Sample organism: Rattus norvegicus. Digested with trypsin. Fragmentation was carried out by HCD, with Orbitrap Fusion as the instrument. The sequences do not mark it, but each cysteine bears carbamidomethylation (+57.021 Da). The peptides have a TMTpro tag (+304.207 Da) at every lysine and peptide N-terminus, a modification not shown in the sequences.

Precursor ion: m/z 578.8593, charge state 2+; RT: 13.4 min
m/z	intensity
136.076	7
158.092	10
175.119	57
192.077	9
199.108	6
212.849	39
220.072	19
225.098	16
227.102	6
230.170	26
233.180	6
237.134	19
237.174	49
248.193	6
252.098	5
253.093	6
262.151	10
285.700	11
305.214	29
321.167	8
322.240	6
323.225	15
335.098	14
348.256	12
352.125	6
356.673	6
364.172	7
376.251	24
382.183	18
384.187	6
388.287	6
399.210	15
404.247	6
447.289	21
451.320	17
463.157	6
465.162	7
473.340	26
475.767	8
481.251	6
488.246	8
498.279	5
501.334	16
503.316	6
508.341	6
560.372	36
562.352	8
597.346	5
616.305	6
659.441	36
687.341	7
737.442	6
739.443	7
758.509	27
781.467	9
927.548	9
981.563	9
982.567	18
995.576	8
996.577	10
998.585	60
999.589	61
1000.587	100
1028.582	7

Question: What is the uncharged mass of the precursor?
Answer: Computed: 1155.704 Da. Method: (m/z − 1.00728) × 2.

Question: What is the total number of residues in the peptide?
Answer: 8 residues.

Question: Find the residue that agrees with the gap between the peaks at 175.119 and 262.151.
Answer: Gap: 87.032 | Match: serine (S) | Residue mass: 87.032

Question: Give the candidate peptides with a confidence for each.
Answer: AAIVVHSR
Match probability: 99%
Lower-ranked matches: none found

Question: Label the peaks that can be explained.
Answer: 175.119 -> y1 | 262.151 -> y2 | 399.210 -> y3 | 498.279 -> y4 | 597.346 -> y5 | 781.467 -> y7 | 376.251 -> b1 | 447.289 -> b2 | 560.372 -> b3 | 659.441 -> b4 | 758.509 -> b5 | 158.092 -> y1-NH3 | 382.183 -> y3-NH3 | 481.251 -> y4-NH3 | 348.256 -> a1 | 305.214 -> whole tag

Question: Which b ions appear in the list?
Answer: b1, b2, b3, b4 and b5.